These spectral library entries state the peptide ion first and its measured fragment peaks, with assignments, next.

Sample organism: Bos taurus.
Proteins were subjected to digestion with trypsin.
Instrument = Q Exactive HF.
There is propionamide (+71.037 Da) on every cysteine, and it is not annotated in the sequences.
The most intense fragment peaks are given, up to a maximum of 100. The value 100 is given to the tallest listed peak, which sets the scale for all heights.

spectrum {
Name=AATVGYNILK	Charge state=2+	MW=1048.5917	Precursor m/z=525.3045
m/z	Rel. Int. (%)	ion
74.061	12	T immonium
84.045	14
84.081	13	K-NH3 immonium
86.097	100	L/I immonium
110.072	11
112.087	6
115.087	29	a2
120.081	19
129.103	25	y1-H2O
130.086	12	y1-NH3
136.076	23	Y immonium
141.073	6
143.082	29	b2
147.113	18	y1
155.118	12
173.128	46	int. TV-CO
175.120	10
183.112	11	int. TV-H2O
183.150	6
185.165	11
199.107	6
201.124	14	int. TV
213.159	10
226.119	30	b3-H2O
228.134	20	int. NI
244.130	21	b3
249.162	13
249.191	5
260.197	9	y2
297.193	19
303.567	12
315.202	6
325.190	6	b4-H2O
335.135	15	int. GYN
387.186	7
415.801	6
420.229	7
448.219	14	int. GYNI
480.780	10	y9-H2O^2
516.297	7	p-H2O^2
563.226	9
650.387	11	y5
701.092	6
707.409	68	y6
734.040	6
806.475	18	y7
853.911	6
907.527	13	y8
927.199	6
935.533	6
997.321	6
}
Assignment confidence: 99%

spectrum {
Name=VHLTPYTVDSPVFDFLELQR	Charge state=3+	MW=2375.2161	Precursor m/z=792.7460
m/z	Rel. Int. (%)	ion
166.061	4
169.133	32	int. PV-CO
173.129	4	int. TV-CO
175.119	20	y1
185.092	4	int. SP
197.128	20	int. PV
201.123	6	int. TV
203.066	5	int. DS
215.103	5	int. VD
215.139	4	int. LT
220.108	6
233.129	4	int. PY-CO
233.166	3
235.106	5	int. FD-CO
237.135	27	b2
243.134	4	int. LE
251.150	3	int. HL
254.114	2
261.124	5	int. PY
263.103	8	int. FD
282.108	3	int. DSP-H2O
284.124	5	int. VDS-H2O
284.161	4	int. SPV
286.150	4	y2-NH3
300.119	3	int. DSP
302.135	3	int. VDS
303.178	16	y2
316.150	8	int. TVD
344.158	5	int. TPY-H2O
344.199	4	int. PVF
350.219	19	b3
352.195	2
362.172	9	int. TPY
380.192	7
383.717	3
397.714	10	b7-H2O^2
399.187	4	int. VDSP
403.233	3	y6^2
406.719	8	b7^2
410.171	3	int. FDF
416.262	29	y3
433.256	9	b4-H2O
447.248	13	b8-H2O^2
451.266	31	b4
456.254	3	b8^2
459.225	14	int. PVFD
461.239	3	int. PYTV
504.759	4	b9-H2O^2
513.766	3	b9^2
527.293	3	y4-H2O
545.304	49	y4
546.319	8
548.271	5	b10-H2O^2
557.283	5	b10^2
576.264	9	int. PYTVD
582.805	3
596.800	6	b11-H2O^2
605.806	4	b11^2
606.309	5	b11^2 iso1
632.338	15	y10^2
645.286	5
655.844	3
658.388	39	y5
663.297	5	int. PYTVDS
675.855	3	y11^2
693.372	2	b6-H2O
711.382	17	b6
788.424	3	y6-NH3
794.420	26	b7-H2O
805.456	50	y6
812.429	24	b7
859.416	4
867.464	3
878.445	3
893.491	7	b8-H2O
894.480	4
903.458	4	y7-NH3
911.498	14	b8
920.484	62	y7
932.476	2
1008.509	3	b9-H2O
1026.523	15	b9
1049.538	4	y8-H2O
1050.526	4	y8-NH3
1067.552	100	y8
1085.556	3	a10
1095.545	30	b10-H2O
1113.558	29	b10
1121.517	4
1137.526	2
1166.618	23	y9
1246.658	3
1263.675	51	y10
1281.677	3	a12
1291.665	4	b12-H2O
1309.678	12	b12
1350.703	11	y11
1447.713	3	y12-H2O
1465.734	13	y12
1572.766	3
}
Assignment confidence: 99%